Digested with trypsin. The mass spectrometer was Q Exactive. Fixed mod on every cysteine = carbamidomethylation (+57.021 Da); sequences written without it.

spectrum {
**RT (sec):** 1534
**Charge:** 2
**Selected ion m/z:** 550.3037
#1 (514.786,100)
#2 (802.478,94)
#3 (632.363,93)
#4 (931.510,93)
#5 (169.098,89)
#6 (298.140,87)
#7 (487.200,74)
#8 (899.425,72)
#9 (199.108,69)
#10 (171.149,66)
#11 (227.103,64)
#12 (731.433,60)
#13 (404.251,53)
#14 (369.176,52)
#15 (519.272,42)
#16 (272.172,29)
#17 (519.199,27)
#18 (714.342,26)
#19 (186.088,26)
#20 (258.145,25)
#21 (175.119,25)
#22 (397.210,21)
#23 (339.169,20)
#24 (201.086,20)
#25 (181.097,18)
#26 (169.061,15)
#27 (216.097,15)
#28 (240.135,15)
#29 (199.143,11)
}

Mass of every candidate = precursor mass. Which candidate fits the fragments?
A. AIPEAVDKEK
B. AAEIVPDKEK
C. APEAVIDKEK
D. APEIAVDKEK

Candidate C. b and y ions that find a matching peak: 3 for A, 3 for B, 10 for C and 7 for D.

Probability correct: 99%
Ion assignments: 404.251 -> y3, 519.272 -> y4, 632.363 -> y5, 731.433 -> y6, 802.478 -> y7, 931.510 -> y8, 514.786 -> y9^2+, 169.098 -> b2, 298.140 -> b3, 369.176 -> b4, 258.145 -> y2-18, 199.108 -> internal PE-28, 201.086 -> internal EA, 227.103 -> internal PE, 397.210 -> internal PEAV